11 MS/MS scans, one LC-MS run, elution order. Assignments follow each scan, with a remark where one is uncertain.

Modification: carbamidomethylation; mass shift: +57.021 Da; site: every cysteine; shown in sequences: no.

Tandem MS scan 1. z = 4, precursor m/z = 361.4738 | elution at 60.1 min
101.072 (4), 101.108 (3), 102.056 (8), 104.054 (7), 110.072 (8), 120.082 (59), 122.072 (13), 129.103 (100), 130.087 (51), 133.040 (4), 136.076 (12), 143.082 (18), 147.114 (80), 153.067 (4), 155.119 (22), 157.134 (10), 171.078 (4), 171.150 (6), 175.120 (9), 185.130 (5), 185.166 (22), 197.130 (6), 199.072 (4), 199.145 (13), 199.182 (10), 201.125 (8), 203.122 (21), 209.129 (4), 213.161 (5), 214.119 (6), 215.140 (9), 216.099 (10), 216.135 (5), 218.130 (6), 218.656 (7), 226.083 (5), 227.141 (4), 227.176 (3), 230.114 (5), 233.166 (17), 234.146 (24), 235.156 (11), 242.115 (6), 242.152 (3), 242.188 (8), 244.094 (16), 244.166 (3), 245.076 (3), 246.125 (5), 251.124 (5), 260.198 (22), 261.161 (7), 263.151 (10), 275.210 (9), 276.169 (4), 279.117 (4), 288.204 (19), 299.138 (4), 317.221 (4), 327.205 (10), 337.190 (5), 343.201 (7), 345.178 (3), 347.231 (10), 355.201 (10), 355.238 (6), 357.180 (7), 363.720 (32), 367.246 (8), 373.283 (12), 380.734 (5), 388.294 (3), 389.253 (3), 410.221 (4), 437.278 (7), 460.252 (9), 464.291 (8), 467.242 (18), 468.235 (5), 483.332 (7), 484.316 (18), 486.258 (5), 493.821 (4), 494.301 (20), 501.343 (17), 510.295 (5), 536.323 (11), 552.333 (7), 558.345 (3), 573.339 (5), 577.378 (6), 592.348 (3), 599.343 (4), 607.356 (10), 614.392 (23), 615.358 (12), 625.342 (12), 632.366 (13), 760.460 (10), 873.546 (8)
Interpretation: LVNEILKDEIKK via the M+1 peak
Estimated confidence: 99%
Formula: C65H116N16O20; Bonds covered: 9 of 11; Measured neutral mass: 1441.866 Da (M+1 peak)
Identified fragments:
129.103 → y1-H2O
147.114 → y1
130.087 → y1-NH3
185.166 → a2
484.316 → int. EILK
632.366 → y5
615.358 → y10^2
327.205 → b3
760.460 → y6
275.210 → y2
102.056 → E immonium
873.546 → y7
437.278 → y7^2
357.180 → int. NEI
486.258 → int. LKDE
380.734 → y6^2
213.161 → b2
493.821 → y8^2
558.345 → y9^2
388.294 → y3
101.108 → K immonium

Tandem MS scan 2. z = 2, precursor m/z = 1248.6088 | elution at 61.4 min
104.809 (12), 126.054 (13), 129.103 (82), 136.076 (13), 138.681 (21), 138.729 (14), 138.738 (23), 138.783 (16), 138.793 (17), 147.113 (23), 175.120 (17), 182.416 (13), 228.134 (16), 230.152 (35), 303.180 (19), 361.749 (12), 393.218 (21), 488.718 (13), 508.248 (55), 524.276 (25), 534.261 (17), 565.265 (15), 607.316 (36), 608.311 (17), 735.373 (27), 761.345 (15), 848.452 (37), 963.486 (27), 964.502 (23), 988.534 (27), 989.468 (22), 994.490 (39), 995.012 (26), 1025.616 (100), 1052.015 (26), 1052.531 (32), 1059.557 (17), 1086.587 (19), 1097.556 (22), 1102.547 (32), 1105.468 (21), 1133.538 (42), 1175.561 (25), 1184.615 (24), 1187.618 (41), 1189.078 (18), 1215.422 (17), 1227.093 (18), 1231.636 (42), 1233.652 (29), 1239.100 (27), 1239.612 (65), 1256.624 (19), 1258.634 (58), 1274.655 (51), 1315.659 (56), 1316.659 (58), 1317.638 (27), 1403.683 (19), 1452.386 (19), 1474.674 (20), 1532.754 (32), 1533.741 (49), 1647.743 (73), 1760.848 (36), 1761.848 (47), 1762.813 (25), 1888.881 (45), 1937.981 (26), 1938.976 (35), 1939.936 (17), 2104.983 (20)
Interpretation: TKYDVQIDEESPRPGQQTFEK via the M+1 peak
Estimated confidence: 99%
Formula: C108H167N29O39; Bonds covered: 12 of 20; Measured neutral mass: 2495.203 Da (M+1 peak)
Identified fragments:
129.103 → y1-H2O
1647.743 → y14
1239.612 → prec-NH3^2
508.248 → b4
1274.655 → y11
1761.848 → y15 M+1
1888.881 → y16
1133.538 → y19^2
1187.618 → y10
994.490 → y17^2
848.452 → b7
607.316 → b5
1760.848 → y15
230.152 → b2
1532.754 → y13
963.486 → b8
1239.100 → prec-H2O^2
735.373 → b6
1052.015 → y18^2
524.276 → y4
147.113 → y1
393.218 → b3
1403.683 → y12
1256.624 → y11-H2O
1189.078 → y20-NH3^2
136.076 → Y immonium

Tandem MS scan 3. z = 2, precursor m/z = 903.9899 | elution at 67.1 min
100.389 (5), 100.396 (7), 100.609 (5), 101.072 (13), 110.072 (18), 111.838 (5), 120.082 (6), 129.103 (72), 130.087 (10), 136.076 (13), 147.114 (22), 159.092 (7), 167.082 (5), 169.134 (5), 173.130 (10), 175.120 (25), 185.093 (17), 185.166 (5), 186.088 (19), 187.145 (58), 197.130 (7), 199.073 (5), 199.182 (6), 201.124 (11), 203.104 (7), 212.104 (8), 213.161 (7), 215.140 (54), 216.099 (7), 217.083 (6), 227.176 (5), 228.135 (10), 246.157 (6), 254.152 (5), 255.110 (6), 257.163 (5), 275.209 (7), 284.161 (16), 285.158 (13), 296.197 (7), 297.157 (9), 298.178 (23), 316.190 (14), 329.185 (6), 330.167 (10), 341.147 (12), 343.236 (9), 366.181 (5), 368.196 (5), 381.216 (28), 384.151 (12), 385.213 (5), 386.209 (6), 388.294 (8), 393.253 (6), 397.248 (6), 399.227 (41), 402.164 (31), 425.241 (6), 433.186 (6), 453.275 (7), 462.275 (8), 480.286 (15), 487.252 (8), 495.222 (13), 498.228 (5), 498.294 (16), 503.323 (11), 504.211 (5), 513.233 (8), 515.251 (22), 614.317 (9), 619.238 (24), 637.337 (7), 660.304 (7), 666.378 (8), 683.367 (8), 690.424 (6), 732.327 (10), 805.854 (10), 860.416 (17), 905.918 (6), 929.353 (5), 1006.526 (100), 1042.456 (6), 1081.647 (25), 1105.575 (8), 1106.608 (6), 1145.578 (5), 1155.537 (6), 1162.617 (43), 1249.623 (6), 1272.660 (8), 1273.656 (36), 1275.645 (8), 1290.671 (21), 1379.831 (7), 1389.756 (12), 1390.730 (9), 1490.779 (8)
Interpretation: TLTTVQGVPNEYDLKK via the M+1 peak
Estimated confidence: 99%
Formula: C80H132N20O27; Bonds covered: 12 of 15; Measured neutral mass: 1805.965 Da (M+1 peak)
Identified fragments:
1006.526 → y8
129.103 → y1-H2O
187.145 → a2
215.140 → b2
1162.617 → y10
399.227 → b4-H2O
1273.656 → y11-NH3
619.238 → int. PNEYD
298.178 → b3-H2O
147.114 → y1
1290.671 → y11
186.088 → int. QG
185.093 → int. TT-H2O
498.294 → b5-H2O
316.190 → b3
136.076 → Y immonium
101.072 → Q immonium
285.158 → int. VQG
1389.756 → y12
341.147 → int. PNE
201.124 → int. TV
503.323 → y4
130.087 → y1-NH3
228.135 → int. VQ
173.130 → int. TV-CO
732.327 → int. PNEYDL
212.104 → int. PN
666.378 → y5
1272.660 → y11-H2O
683.367 → b7-H2O
1490.779 → y13
388.294 → y3
1105.575 → y9
275.209 → y2
197.130 → b2-H2O
203.104 → int. TT
637.337 → y11-NH3^2
329.185 → int. TVQ
504.211 → int. PNEY
1145.578 → y10-NH3
368.196 → int. GVPN
254.152 → int. GVP

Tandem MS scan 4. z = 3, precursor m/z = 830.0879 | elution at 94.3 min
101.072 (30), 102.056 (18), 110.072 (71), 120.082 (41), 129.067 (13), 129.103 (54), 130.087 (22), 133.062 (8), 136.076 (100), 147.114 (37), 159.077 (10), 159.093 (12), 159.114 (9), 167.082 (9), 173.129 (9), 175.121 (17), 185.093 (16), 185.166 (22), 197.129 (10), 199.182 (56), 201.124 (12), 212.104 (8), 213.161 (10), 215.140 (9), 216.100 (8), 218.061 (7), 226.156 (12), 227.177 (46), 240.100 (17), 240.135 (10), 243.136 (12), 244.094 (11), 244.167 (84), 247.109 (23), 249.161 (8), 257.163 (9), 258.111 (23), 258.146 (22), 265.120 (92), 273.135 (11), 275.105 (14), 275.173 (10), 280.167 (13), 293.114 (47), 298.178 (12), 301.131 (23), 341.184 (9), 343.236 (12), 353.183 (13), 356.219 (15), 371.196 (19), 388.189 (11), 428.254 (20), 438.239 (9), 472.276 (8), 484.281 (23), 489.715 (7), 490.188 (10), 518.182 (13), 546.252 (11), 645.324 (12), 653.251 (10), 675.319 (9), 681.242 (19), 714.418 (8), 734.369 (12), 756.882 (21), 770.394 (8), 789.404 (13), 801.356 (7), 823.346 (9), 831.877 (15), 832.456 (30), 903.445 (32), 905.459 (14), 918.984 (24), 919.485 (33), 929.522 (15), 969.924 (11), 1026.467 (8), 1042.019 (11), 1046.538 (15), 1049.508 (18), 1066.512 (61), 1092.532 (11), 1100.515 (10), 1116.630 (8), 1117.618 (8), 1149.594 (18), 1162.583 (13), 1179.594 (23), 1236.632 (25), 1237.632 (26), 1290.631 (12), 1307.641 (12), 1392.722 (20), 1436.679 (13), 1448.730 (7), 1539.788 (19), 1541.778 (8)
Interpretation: EYISGTPSIFGVSGYSGAGTKPSPK via the M+1 peak
Estimated confidence: 99%
Formula: C112H171N27O37; Bonds covered: 11 of 24; Measured neutral mass: 2487.242 Da (M+1 peak)
Identified fragments:
136.076 → Y immonium
265.120 → a2
244.167 → y2
129.103 → y1-H2O
293.114 → b2
120.082 → F immonium
147.114 → y1
919.485 → y19^2 M+1
1237.632 → y13 M+1
1236.632 → y13
918.984 → y19^2
258.146 → int. ISG
130.087 → y1-NH3
1392.722 → y15
428.254 → y4
1539.788 → y16
102.056 → a1
1149.594 → y12
929.522 → y10
275.105 → b2-H2O
280.167 → int. PSI-H2O
298.178 → int. PSI
226.156 → y2-H2O
388.189 → b3-H2O
240.135 → int. ISG-H2O
770.394 → y16^2
216.100 → int. SGA
714.418 → y7

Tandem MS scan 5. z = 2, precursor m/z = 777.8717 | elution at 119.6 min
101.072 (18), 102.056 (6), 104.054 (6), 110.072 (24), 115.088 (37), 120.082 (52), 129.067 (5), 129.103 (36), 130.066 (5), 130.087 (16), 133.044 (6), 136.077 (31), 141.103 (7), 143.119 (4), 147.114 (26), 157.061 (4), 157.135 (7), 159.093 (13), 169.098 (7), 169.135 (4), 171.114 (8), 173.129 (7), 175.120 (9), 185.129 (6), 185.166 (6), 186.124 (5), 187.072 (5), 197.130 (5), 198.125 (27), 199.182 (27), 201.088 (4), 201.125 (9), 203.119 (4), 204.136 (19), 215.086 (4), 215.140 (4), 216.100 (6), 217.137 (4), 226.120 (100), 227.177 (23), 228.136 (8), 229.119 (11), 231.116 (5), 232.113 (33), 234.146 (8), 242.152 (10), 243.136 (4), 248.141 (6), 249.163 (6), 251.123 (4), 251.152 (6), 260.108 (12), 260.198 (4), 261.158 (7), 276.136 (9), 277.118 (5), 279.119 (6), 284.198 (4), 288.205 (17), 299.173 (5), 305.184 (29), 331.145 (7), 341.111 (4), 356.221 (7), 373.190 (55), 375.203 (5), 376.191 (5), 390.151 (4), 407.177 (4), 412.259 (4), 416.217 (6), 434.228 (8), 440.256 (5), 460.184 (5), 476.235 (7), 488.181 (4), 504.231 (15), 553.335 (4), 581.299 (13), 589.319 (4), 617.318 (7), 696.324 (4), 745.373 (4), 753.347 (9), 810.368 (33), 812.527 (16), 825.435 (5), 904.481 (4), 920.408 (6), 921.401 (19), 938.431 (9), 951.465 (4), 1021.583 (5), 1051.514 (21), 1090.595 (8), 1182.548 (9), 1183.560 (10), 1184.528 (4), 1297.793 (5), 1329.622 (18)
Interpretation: PQFMLQGGDFETGK
Estimated confidence: 99%
Formula: C69H103N17O22S; Bonds covered: 12 of 13; Measured neutral mass: 1553.729 Da; Peptide ends: one end was not made by the enzyme
Identified fragments:
226.120 → b2
373.190 → b3
120.082 → F immonium
129.103 → y1-H2O
810.368 → y8
305.184 → y3
198.125 → a2
147.114 → y1
1051.514 → y10
204.136 → y2
921.401 → y9-NH3
101.072 → Q immonium
1329.622 → y12
130.087 → y1-NH3
504.231 → b4
581.299 → y5
242.152 → int. LQ
1183.560 → y11 M+1
1182.548 → y11
938.431 → y9
753.347 → y7
276.136 → int. QF
434.228 → y4
476.235 → a4
617.318 → b5
279.119 → int. FM
416.217 → y4-H2O
102.056 → E immonium
248.141 → int. QF-CO
104.054 → M immonium
277.118 → int. FE
186.124 → y2-H2O
299.173 → int. LQG
407.177 → int. QFM
251.123 → int. FM-CO
745.373 → b6
696.324 → y6
589.319 → a5

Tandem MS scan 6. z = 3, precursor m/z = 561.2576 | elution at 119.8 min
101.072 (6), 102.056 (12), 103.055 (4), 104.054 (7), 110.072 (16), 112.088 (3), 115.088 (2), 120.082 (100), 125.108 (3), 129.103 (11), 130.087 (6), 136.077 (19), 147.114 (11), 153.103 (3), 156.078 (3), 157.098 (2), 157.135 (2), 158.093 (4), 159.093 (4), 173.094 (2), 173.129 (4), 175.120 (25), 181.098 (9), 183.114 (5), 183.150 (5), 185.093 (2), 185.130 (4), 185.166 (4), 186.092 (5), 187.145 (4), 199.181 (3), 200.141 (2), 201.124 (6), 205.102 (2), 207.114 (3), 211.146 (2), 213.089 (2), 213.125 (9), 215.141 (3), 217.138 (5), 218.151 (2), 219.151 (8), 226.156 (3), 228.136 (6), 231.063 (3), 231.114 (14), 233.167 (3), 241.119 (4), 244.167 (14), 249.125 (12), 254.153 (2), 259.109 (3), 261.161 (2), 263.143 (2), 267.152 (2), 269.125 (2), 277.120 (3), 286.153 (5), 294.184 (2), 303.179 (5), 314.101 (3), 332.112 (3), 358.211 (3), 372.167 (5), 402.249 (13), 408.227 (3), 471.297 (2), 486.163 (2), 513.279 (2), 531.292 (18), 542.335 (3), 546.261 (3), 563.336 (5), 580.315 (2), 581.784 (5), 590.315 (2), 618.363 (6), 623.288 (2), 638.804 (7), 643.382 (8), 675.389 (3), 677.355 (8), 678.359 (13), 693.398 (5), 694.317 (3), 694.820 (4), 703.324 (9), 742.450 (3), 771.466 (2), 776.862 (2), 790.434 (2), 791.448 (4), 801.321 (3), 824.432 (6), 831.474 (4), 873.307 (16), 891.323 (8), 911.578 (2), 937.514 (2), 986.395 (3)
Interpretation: EFENAYDLFEVQR with a sodium ion in place of a proton (+21.982 Da); the site is not settled
Estimated confidence: 90%
Measured neutral mass: 1680.751 Da
Identified fragments:
120.082 → F immonium
175.120 → y1
136.077 → Y immonium
531.292 → y4
873.307 → b7-H2O
402.249 → y3
678.359 → y5
102.056 → a1
249.125 → a2
703.324 → y11^2
891.323 → b7
638.804 → y10^2
228.136 → int. VQ
101.072 → Q immonium
303.179 → y2
581.784 → y9^2
286.153 → y2-NH3
694.820 → y11-NH3^2
791.448 → y6
158.093 → y1-NH3
277.120 → b2
259.109 → b2-H2O
546.261 → y8^2
986.395 → b8-H2O
233.167 → int. LF-CO
694.317 → y11-H2O^2
112.088 → R-NH3 immonium
513.279 → y4-H2O
261.161 → int. LF
200.141 → int. VQ-CO
776.862 → y12^2
486.163 → int. NAYD[+21.9819]

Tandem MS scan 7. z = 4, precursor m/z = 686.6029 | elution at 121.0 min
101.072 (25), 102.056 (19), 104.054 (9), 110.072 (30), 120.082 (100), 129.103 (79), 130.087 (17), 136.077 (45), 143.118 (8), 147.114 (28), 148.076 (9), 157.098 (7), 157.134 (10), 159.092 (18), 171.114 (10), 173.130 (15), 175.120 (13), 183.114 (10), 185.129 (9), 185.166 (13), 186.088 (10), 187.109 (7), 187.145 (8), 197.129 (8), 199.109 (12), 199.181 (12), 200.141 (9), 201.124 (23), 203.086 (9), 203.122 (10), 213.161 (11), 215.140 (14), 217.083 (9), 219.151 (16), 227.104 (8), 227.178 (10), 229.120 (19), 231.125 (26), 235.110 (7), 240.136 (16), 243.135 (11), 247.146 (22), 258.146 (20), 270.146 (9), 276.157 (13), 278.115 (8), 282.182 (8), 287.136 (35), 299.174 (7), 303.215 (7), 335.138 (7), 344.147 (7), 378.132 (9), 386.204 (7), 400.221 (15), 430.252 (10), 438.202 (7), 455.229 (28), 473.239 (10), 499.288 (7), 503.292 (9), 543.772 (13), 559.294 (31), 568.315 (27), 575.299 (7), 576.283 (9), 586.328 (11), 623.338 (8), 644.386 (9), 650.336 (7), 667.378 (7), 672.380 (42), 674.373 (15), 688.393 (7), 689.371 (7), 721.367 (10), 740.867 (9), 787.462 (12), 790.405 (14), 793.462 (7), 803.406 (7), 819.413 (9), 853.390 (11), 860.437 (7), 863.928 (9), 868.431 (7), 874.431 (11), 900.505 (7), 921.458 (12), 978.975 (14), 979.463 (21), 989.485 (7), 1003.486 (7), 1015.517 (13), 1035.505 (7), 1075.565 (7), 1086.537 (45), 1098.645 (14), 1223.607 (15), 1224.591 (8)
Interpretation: KAMVEILDDFVEKHPEELDNIEK via the M+2 peak
Estimated confidence: 99%
Formula: C121H193N29O41S; Bonds covered: 16 of 22; Measured neutral mass: 2742.382 Da (M+2 peak)
Identified fragments:
120.082 → F immonium
129.103 → y1-H2O
1086.537 → y9
672.380 → b6
559.294 → b5
110.072 → H immonium
147.114 → y1
258.146 → y2-H2O
102.056 → E immonium
130.087 → y1-NH3
1223.607 → y10
978.975 → y16^2
790.405 → y13^2
276.157 → y2
543.772 → y9^2
1015.517 → b9
921.458 → y15^2
183.114 → b2-NH3
430.252 → b4
644.386 → a6
819.413 → b14-H2O^2
740.867 → y12^2
863.928 → y14^2
200.141 → b2
104.054 → M immonium
503.292 → y4
378.132 → int. DDF
1035.505 → y17^2
860.437 → y7
868.431 → b15-NH3^2
989.485 → y8
344.147 → int. LDD
900.505 → b8

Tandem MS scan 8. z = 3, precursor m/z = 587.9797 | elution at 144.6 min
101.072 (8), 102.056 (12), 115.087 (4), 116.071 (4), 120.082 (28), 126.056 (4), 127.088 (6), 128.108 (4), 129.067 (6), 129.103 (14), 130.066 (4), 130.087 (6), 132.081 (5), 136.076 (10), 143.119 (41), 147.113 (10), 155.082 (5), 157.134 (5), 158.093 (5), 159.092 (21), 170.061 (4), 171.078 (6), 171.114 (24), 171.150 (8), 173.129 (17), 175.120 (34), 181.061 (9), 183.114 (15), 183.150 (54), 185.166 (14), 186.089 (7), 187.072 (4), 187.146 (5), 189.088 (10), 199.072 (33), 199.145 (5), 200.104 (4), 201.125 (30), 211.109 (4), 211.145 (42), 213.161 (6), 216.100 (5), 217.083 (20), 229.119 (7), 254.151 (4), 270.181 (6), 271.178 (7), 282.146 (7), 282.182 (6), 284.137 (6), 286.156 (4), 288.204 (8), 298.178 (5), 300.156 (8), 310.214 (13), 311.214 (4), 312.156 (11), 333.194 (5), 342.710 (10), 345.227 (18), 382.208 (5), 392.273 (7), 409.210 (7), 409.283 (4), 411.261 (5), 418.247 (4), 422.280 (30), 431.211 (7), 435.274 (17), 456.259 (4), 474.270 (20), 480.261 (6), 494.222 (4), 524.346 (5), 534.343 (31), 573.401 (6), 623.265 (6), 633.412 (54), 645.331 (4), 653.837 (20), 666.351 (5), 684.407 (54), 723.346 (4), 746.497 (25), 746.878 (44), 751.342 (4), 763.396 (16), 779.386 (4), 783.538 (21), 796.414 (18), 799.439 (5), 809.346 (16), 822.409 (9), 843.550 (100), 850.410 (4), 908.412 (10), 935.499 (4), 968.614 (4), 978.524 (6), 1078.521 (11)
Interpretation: GLVWEGSVLDPIEGIR with a sodium ion in place of a proton (+21.982 Da) (unlocalised)
Estimated confidence: 90%
Measured neutral mass: 1760.917 Da
Identified fragments:
684.407 → y6
746.878 → y13^2
143.119 → a2
175.120 → y1
171.114 → b2
159.092 → W immonium
653.837 → y12^2
474.270 → y4
345.227 → y3
796.414 → y14^2
102.056 → E immonium
1078.521 → b10
342.710 → y6^2
300.156 → int. IEG
288.204 → y2
271.178 → y2-NH3
282.146 → int. IEG-H2O
270.181 → b3
799.439 → y7
158.093 → y1-NH3
850.410 → b8
723.346 → a7
751.342 → b7
456.259 → b4

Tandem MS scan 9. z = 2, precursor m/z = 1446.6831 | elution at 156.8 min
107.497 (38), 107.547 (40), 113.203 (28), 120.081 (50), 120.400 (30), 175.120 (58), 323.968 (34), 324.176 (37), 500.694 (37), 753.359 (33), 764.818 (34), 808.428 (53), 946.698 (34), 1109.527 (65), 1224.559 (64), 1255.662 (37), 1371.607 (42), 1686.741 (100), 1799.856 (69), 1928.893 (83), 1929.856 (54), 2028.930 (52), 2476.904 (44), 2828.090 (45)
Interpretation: SLSSGTQ[+0.9840]TTVEIDSLFDGEDFSANITR via the M+1 peak
Estimated confidence: 65%
Other candidates: SLSSGTQTTVEIDSLFDGEDFSANITR via the M+2 peak 20%
Measured neutral mass: 2891.352 Da (M+1 peak)
Identified fragments under the best match:
1686.741 → y15
1928.893 → y17
1799.856 → y16
1109.527 → y10
1224.559 → y11
175.120 → y1
808.428 → y7
120.081 → F immonium
1371.607 → y12

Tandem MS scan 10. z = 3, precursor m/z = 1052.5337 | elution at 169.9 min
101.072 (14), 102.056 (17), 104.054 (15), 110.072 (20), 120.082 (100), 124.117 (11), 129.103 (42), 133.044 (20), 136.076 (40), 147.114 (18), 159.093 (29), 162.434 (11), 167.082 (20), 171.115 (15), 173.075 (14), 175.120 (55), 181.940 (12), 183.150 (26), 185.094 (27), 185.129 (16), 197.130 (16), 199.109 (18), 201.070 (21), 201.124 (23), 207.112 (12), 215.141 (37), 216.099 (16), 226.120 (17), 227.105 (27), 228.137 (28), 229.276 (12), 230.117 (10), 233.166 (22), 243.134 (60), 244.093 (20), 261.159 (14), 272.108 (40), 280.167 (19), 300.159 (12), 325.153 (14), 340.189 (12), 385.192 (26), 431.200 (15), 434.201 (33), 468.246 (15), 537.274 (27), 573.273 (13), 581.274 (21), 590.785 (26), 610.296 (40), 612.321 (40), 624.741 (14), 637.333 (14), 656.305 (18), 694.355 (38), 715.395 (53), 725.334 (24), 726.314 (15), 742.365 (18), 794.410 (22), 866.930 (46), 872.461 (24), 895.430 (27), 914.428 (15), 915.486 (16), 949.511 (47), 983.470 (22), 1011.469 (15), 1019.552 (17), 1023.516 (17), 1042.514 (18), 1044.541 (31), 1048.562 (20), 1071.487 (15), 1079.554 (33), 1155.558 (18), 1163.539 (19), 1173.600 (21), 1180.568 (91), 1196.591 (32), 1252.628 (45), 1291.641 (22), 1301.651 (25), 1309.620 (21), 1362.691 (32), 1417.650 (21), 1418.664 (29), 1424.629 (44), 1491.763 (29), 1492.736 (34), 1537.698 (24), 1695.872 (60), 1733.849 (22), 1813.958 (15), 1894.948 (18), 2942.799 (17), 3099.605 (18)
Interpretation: VSIACELVTSPSILFLDEPTSGLDSYNAR via the M+1 peak
Estimated confidence: 90%
Formula: C138H220N34O48S; Bonds covered: 9 of 28; Measured neutral mass: 3154.579 Da (M+1 peak)
Identified fragments:
120.082 → F immonium
1180.568 → y11
175.120 → y1
1424.629 → y13
610.296 → y5
136.076 → Y immonium
895.430 → y8
590.785 → y11^2
872.461 → b8
1537.698 → y14
725.334 → y6
1309.620 → y12
133.044 → C(cam) immonium
1163.539 → y11-NH3
1042.514 → b10-H2O
102.056 → E immonium

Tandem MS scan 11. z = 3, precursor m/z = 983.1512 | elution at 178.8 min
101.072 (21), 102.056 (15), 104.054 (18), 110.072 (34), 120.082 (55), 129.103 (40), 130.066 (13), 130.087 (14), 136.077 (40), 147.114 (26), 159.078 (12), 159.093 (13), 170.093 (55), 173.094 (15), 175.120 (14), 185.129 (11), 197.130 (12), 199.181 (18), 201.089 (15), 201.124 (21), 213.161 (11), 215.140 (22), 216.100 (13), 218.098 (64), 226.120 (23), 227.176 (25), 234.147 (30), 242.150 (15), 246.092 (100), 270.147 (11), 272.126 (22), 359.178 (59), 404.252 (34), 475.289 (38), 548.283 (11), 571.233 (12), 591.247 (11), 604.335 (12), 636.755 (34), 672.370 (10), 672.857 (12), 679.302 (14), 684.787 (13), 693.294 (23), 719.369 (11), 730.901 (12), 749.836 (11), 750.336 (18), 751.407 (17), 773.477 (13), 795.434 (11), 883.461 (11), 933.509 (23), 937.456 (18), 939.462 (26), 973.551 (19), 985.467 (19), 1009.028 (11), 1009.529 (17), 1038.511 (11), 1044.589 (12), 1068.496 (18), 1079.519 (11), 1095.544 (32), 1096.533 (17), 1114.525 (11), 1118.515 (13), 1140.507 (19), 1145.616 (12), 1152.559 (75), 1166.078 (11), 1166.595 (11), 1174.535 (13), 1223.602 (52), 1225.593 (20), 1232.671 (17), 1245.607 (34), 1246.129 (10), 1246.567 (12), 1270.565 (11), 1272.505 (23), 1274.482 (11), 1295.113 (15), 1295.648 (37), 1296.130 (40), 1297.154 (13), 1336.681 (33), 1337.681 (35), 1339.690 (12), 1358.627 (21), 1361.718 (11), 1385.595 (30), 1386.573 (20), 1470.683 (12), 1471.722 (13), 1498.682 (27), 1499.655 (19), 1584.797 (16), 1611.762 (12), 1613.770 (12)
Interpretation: NMITGTSQADCAILIIAGGTGEFEAGISK + a sodium ion in place of a proton (+21.982 Da) (site open)
Estimated confidence: 90%
Measured neutral mass: 2946.432 Da
Identified fragments:
246.092 → b2
1152.559 → y12
218.098 → a2
359.178 → b3
120.082 → F immonium
1223.602 → y13
129.103 → y1-H2O
475.289 → y5
1337.681 → y14 M+1
404.252 → y4
1336.681 → y14
1095.544 → y11
234.147 → y2
1385.595 → b13
1498.682 → b14
147.114 → y1
1272.505 → b12
101.072 → Q immonium
937.456 → y9
104.054 → M immonium
751.407 → y7
102.056 → E immonium
242.150 → int. IAG
130.087 → y1-NH3
216.100 → int. GGT
1611.762 → b15
604.335 → y6
1470.683 → a14
1038.511 → y10
548.283 → y11^2

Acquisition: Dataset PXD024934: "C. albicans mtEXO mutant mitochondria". Taxon: Candida albicans. The sample: material: isolated mitochondria; extract: FASP trypsin digest. Proteolytic enzyme: trypsin. Setup: LTQ Orbitrap Elite, HCD.